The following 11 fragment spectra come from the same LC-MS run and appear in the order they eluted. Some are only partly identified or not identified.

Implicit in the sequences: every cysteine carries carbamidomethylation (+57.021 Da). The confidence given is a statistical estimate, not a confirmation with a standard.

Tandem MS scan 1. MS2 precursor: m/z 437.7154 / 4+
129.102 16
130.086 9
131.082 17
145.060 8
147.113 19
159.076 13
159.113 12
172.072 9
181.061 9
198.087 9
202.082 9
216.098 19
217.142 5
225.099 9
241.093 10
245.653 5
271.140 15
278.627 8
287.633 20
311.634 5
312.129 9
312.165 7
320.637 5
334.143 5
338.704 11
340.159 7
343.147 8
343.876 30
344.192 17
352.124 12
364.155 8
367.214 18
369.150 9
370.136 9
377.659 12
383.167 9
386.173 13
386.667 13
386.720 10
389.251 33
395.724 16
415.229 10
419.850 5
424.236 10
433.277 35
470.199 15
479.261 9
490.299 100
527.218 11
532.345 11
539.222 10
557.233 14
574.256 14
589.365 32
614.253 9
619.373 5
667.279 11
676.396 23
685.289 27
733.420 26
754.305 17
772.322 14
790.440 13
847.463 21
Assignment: ASSHSSQSQGGGSVTK[GG]K selected as M+1
Probability correct: 0.99
Molecular formula: C68H115N25O29
Interpreted peaks:
y3: 490.299
y2: 389.251
y4: 589.365
b7: 685.289
y6: 733.420
y5: 676.396
y8: 847.463
y1: 147.113
internal SQ: 216.098
y6^2: 367.214
a2: 131.082
b8-H2O: 754.305
internal TK[GG]: 344.192
y1-H2O: 129.102
y7^2: 395.724
b5: 470.199
b8: 772.322
b6: 557.233
b8^2: 386.667
b2: 159.076
y7: 790.440
b8-H2O^2: 377.659
b7-H2O: 667.279
b12-H2O^2: 527.218
y5^2: 338.704
y8^2: 424.236
b6-H2O: 539.222
y8-H2O^2: 415.229
y7-H2O^2: 386.720
internal GGS: 202.082
y9-H2O^2: 479.261
internal SQ-H2O: 198.087
internal SH: 225.099
b4: 383.167
y1-NH3: 130.086
internal GGG: 172.072
internal SSH: 312.129
internal GS: 145.060
b7^2: 343.147
b7-H2O^2: 334.143
y3^2: 245.653

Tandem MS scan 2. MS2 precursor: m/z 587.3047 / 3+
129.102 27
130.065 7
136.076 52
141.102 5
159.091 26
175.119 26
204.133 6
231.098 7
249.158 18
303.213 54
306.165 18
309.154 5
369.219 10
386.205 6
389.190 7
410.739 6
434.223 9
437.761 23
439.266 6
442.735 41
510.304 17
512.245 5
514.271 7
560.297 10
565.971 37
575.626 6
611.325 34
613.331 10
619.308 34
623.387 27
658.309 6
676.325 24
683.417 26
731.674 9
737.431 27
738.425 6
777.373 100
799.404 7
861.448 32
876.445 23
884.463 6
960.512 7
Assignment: KEINQWVK[GG]GQTEGK selected as M+1
Probability correct: 0.50
Runners-up: KEIN[Deamidated]QWVK[GG]GQTEGK (prob. 0.20); KEINQ[Deamidated]WVK[GG]GQTEGK (prob. 0.05)
A deamidated peptide is hard to tell from a heavier isotope of the unmodified one.
Interpreted peaks (top candidate):
y6: 619.308
y7: 861.448
y1-H2O: 129.102
immonium W: 159.091
b5: 613.331
y4: 434.223
y8: 960.512
b6: 799.404
y2: 204.133

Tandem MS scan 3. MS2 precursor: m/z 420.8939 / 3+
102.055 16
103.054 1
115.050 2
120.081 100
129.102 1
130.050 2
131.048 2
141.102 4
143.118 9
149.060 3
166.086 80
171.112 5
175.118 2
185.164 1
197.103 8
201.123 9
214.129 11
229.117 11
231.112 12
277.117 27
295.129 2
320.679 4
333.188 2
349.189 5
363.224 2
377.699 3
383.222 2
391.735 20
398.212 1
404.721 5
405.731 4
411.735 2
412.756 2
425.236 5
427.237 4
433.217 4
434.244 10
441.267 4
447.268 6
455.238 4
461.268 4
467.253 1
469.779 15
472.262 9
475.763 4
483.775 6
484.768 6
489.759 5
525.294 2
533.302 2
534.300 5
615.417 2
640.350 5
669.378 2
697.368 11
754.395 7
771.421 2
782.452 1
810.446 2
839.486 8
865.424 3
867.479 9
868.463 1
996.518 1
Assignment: GRPSGK[GG]GIVEF
Probability correct: 0.99
Molecular formula: C55H89N17O17
Precursor error: -1.9 ppm
Interpreted peaks:
immonium F: 120.081
y1: 166.086
y2-H2O: 277.117
immonium E: 102.055
b6: 697.368
b2: 214.129
internal VE: 229.117
b8^2: 434.244
internal VE-CO: 201.123
internal GI-CO: 143.118
b8: 867.479
a8: 839.486
b2-NH3: 197.103
b7: 754.395
b9^2: 483.775
internal GI: 171.112
b8-H2O^2: 425.236
b6^2: 349.189
b5: 455.238
a5: 427.237
b7^2: 377.699
a6: 669.378
y2: 295.129
b4: 398.212

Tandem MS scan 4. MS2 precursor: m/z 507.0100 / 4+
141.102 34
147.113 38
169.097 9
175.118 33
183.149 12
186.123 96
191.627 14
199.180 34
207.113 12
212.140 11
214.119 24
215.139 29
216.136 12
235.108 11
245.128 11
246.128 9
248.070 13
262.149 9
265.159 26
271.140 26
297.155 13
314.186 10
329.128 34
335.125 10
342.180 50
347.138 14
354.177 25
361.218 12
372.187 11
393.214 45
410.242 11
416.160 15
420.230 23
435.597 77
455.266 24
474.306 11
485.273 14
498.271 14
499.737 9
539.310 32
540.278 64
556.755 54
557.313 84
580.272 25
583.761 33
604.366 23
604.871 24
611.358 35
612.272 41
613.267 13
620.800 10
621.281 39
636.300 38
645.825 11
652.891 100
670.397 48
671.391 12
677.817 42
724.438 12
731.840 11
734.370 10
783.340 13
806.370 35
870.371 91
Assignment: SKPPFLLEK[GG]SM[Oxidation]ESCLK selected as M+1
Probability correct: 0.99
Molecular formula: C88H146N22O28S2
Interpreted peaks:
y7: 870.371
b5: 557.313
b5-NH3: 540.278
y8^2: 556.755
internal PPF: 342.180
b6: 670.397
b4-NH3: 393.214
y10^2: 677.817
y9-H2O^2: 612.272
y9^2: 621.281
y5: 636.300
y1: 147.113
y7-CH4SO: 806.370
internal PPFL: 455.266
y3: 420.230
internal LEK[GG]: 485.273
y6: 783.340
b2: 216.136
b4: 410.242
y10-CH4SO^2: 645.825
y4-H2O^2: 245.128
y11^2: 734.370

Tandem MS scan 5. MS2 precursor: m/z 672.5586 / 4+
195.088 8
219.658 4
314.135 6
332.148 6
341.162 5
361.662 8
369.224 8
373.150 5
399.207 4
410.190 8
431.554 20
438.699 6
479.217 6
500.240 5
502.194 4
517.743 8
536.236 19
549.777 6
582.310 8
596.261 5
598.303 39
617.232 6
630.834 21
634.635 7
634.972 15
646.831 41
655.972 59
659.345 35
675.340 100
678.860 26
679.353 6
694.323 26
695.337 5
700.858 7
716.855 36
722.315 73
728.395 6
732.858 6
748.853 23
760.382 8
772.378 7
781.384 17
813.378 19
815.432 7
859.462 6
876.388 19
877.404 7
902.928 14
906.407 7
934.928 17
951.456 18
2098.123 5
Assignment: HGHFGWPGWEM[Oxidation]GPPGNW[Dioxidation]SPRPPR
Probability correct: 0.80
Interpreted peaks:
y12^2: 675.340
b6: 722.315
y17^3: 655.972
y11^2: 646.831
y10^2: 598.303
y13-CH4SO^2: 716.855
a6: 694.323
y13^2: 748.853
y11^3: 431.554
b8: 876.388
y14^2: 813.378
b5: 536.236
y16^2: 934.928
y14-CH4SO^2: 781.384
y16-CH4SO^2: 902.928
y3: 369.224
b7^2: 410.190
b2: 195.088
b6^2: 361.662
y15^2: 906.407
b3-H2O: 314.135
y9^2: 549.777
b4: 479.217
b3: 332.148
b8^2: 438.699
internal GWE: 373.150
internal GWP: 341.162
b10^2: 596.261
y10^3: 399.207

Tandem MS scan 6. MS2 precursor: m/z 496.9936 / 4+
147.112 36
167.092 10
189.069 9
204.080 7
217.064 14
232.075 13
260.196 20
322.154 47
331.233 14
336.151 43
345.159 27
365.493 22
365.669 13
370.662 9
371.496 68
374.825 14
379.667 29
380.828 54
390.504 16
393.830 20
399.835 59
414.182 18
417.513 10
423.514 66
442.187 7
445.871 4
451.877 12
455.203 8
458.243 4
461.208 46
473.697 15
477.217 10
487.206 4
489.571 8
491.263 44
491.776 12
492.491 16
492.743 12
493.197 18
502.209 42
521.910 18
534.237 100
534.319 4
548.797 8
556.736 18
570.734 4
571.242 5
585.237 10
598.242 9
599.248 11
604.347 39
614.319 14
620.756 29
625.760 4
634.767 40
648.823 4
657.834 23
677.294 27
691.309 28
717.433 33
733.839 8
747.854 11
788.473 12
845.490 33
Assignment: M[Oxidation]S[Dehydrated]IFGHSMGGHGALICALK
Probability correct: 0.80
Runners-up: M[Oxidation]SIFGHS[Dehydrated]MGGHGALICALK (prob. 0.05)
Same sequence; the site is what is uncertain.
Interpreted peaks (top candidate):
b5: 534.237
b13^3: 423.514
b12^3: 399.835
b11^3: 380.828
b14^3: 461.208
y4: 491.263
b6^2: 336.151
b10^2: 502.209
b13^2: 634.767
y5: 604.347
y1: 147.112
y6: 717.433
y8: 845.490
b7^2: 379.667
b14^2: 691.309
internal ICA: 345.159
y13^2: 657.834
y2: 260.196
precursor-H2O^4: 492.491
b9^2: 473.697
y12^2: 614.319
b2: 217.064
y3: 331.233
internal CA: 232.075
y7: 788.473
precursor-H2O^4 isotope: 492.743
y9^2: 491.776
b12^2: 599.248
b15^2: 747.854
b4: 477.217
a2: 189.069
b7-H2O^2: 370.662
y11^2: 548.797
internal CA-CO: 204.080
internal ALIC: 458.243
b13-H2O^2: 625.760
b11^2: 570.734

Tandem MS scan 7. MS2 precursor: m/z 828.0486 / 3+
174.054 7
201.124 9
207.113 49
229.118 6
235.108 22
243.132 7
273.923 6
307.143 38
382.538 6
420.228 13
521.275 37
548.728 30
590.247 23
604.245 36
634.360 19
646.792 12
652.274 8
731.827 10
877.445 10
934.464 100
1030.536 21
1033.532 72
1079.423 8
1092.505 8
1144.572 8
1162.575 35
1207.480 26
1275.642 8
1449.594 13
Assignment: AYW[Dioxidation]QVHM[Oxidation]DQLEVGNELTLCK
Probability correct: 0.80
Interpreted peaks:
y8: 934.464
y9: 1033.532
a2: 207.113
y2: 307.143
y4: 521.275
b9^2: 604.245
y10: 1162.575
b9: 1207.480
b2: 235.108
y5: 634.360
y3: 420.228
y7: 877.445
internal EV-CO: 201.124
b10-NH3^2: 652.274
b8: 1079.423
y10-H2O: 1144.572
internal LE: 243.132
internal EV: 229.118

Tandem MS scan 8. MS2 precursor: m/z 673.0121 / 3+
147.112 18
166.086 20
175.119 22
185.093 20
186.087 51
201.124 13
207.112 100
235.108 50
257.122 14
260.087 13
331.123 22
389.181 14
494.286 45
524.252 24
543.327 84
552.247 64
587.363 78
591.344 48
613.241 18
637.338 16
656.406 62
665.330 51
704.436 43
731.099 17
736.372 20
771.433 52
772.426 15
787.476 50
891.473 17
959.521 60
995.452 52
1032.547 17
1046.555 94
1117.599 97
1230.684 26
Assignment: YAPSGFYIASGDISGK[GG]LR selected as M+1
Probability correct: 0.90
Molecular formula: C91H138N24O28
Interpreted peaks:
a2: 207.112
y10: 1117.599
y9: 1046.555
y4: 587.363
internal PSGFY: 552.247
y8: 959.521
internal PSGFYI: 665.330
b2: 235.108
y6: 787.476
y11: 1230.684
internal ASGD: 331.123
y1: 175.119
internal PS: 185.093
y16^2: 891.473
internal PSGF: 389.181
internal IS: 201.124
internal SGD: 260.087

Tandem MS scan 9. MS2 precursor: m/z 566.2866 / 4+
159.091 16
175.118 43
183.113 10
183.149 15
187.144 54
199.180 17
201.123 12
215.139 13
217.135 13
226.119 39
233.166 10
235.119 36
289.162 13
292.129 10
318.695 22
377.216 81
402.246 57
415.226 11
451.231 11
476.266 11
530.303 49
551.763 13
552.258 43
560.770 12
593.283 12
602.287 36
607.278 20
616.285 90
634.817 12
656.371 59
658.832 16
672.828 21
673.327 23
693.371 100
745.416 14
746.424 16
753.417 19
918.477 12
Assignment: HPWIVHW[Dioxidation]DQLPQYQLNR
Probability correct: 0.45
Runners-up: HPW[Dioxidation]IVHWDQLPQYQLNR (prob. 0.40)
Same sequence; the site is what is uncertain.
Interpreted peaks (top candidate):
y5: 693.371
b9^2: 616.285
y3: 402.246
y4: 530.303
b8^2: 552.258
y1: 175.118
internal PQ: 226.119
b2: 235.119
b10^2 isotope: 673.327
b10^2: 672.828
b9-H2O^2: 607.278
immonium W: 159.091
y2: 289.162
y7: 918.477
y7-NH3^2: 451.231
internal QY: 292.129

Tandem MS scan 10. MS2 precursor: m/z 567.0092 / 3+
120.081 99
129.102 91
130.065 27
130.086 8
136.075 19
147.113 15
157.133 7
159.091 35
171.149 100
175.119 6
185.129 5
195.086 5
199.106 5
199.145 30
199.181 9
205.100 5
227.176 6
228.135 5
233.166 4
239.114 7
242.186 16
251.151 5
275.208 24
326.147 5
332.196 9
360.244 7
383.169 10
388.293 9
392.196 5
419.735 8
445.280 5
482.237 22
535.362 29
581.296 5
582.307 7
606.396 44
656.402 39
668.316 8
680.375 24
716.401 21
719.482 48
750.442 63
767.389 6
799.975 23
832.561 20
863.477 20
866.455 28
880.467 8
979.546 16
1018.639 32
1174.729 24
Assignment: VVSTHGVWLLAFLKK selected as M+1
Probability correct: 0.99
Molecular formula: C83H132N20O18
Interpreted peaks:
a2: 171.149
immonium F: 120.081
y1-H2O: 129.102
y13^2: 750.442
y6: 719.482
y5: 606.396
y11^2: 656.402
immonium W: 159.091
y8: 1018.639
b2: 199.145
y4: 535.362
b8: 866.455
y10: 1174.729
b7: 680.375
y2: 275.208
y14^2: 799.975
y7: 832.561
b9: 979.546
internal LK: 242.186
y1: 147.113
internal STHG: 383.169
y3: 388.293
internal LAF: 332.196
internal LL-CO: 199.181
y1-NH3: 130.086
internal LA-CO: 157.133
internal TH: 239.114
y6^2: 360.244
internal LL: 227.176
internal LLAF: 445.280
b6: 581.296
internal HG: 195.086
internal STH: 326.147
internal LA: 185.129

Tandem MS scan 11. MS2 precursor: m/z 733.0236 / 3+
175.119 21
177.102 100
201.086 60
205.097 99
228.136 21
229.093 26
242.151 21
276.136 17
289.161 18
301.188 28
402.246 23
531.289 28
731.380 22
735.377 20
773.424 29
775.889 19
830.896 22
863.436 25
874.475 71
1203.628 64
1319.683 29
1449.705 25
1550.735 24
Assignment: GFAELQTDMTDLTK[GG]ELNR selected as M+1
Probability correct: 0.98
Molecular formula: C92H150N26O34S
Interpreted peaks:
a2: 177.102
b2: 205.097
y6: 874.475
y9: 1203.628
internal AE: 201.086
y5: 773.424
y4: 531.289
y11: 1449.705
y12: 1550.735
y3: 402.246
y13-H2O^2: 830.896
internal LQ: 242.151
y1: 175.119
internal LN: 228.136
y12^2: 775.889
y2: 289.161
b3: 276.136

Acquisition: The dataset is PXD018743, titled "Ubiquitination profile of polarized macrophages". Organism of origin: Mus musculus. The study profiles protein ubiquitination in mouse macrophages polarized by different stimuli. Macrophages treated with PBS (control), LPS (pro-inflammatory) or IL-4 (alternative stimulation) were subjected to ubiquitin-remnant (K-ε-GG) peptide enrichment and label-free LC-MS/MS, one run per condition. Recorded for this sample: material: macrophages; treatment: interleukin-4; extract: K-ε-GG ubiquitin remnant peptide enrichment. The protease used was trypsin. Spectra from Q Exactive, fragmentation method HCD.